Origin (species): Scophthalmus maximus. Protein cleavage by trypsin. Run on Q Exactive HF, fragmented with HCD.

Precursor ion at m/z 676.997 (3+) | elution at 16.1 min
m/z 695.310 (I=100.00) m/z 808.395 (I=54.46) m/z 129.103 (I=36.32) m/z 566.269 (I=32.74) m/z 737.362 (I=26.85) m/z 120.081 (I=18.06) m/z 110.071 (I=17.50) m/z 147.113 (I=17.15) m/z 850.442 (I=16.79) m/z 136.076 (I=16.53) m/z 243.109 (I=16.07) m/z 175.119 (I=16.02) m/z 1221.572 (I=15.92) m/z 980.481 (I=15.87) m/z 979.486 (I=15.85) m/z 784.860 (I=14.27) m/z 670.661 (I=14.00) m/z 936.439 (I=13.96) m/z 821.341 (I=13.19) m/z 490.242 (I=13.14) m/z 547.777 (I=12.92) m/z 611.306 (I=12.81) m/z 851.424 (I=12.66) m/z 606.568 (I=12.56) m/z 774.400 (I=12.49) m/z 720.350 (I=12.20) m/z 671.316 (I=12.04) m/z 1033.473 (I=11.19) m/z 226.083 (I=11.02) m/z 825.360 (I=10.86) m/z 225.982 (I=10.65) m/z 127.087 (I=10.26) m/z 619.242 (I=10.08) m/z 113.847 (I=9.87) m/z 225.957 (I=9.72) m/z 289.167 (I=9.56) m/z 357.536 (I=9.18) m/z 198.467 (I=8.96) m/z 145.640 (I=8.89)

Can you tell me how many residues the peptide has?
A total of 16 residues.

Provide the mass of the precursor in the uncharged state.
2027.969 Da, found by subtracting 1.00728 from the m/z and multiplying the difference by 3.

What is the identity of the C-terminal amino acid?
R, arginine.

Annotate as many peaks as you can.
175.119 y1 | 289.167 y2 | 566.269 y4 | 695.310 y5 | 808.395 y6 | 936.439 y7 | 737.362 b6 | 850.442 b7 | 979.486 b8 | 490.242 b8^2+ | 1221.572 b10 | 611.306 b10^2+ | 1033.473 y8-NH3 | 671.316 precursor-NH3^3+ | 243.109 internal NQ | 110.071 Imm-H | 136.076 Imm-Y | 980.481 b8 isotope

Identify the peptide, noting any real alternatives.
LQHQTELENQIEYNNR (confidence 0.99)

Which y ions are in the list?
y1, y2, y4, y5, y6 and y7.